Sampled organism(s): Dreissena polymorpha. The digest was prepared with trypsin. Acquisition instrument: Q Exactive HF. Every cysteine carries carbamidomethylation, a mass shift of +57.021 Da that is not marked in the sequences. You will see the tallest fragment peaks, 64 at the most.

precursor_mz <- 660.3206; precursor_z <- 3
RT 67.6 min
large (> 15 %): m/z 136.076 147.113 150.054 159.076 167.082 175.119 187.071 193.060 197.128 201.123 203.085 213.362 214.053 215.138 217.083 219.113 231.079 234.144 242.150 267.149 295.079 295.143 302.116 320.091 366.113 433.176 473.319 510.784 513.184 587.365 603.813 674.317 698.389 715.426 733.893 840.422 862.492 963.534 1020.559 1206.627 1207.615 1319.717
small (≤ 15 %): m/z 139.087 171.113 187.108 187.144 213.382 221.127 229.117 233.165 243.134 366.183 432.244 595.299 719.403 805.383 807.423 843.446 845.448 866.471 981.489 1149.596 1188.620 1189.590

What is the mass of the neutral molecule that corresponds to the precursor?
M = (m/z − 1.00728) × 3 = 1977.940 Da.

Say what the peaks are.
| m/z | ion |
|---|---|
| 159.08 | int(GT) |
| 171.11 | int(LG) |
| 175.12 | y1 |
| 187.07 | int(GE) |
| 219.11 | int(AF) |
| 231.08 | b2-CH4SO |
| 267.15 | int(FF-CO) |
| 295.08 | b2 |
| 295.14 | int(FF) |
| 302.12 | b3-CH4SO |
| 366.11 | b3 |
| 366.18 | int(AFF) |
| 473.32 | y4 |
| 510.78 | y9^2+ |
| 513.18 | b4 |
| 587.37 | y5 |
| 595.30 | y11-NH3^2+ |
| 603.81 | y11^2+ |
| 698.39 | y6-NH3 |
| 715.43 | y6 |
| 733.89 | y13^2+ |
| 807.42 | y14^2+ |
| 845.45 | y7-NH3 |
| 862.49 | y7 |
| 963.53 | y8 |
| 1020.56 | y9 |
| 1149.60 | y10 |
| 1188.62 | y11-H2O |
| 1189.59 | y11-NH3 |
| 1206.63 | y11 |
| 1319.72 | y12 |

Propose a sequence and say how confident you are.
M(ox)M(ox)AFFLGEGTFQNGLKR
Confidence in the match: 0.99
Other possibilities: none close

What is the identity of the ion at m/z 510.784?
The peak at m/z 510.784 is y9^2+: the last 9 residues (GTFQNGLKR), charge 2+.

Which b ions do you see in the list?
b2, b3 and b4.

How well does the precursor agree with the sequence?
m/z (calc) = 660.3220; error = -2.1 ppm.

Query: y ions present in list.
y1, y4, y5, y6, y7, y8, y9, y10, y11, y12, y13 and y14.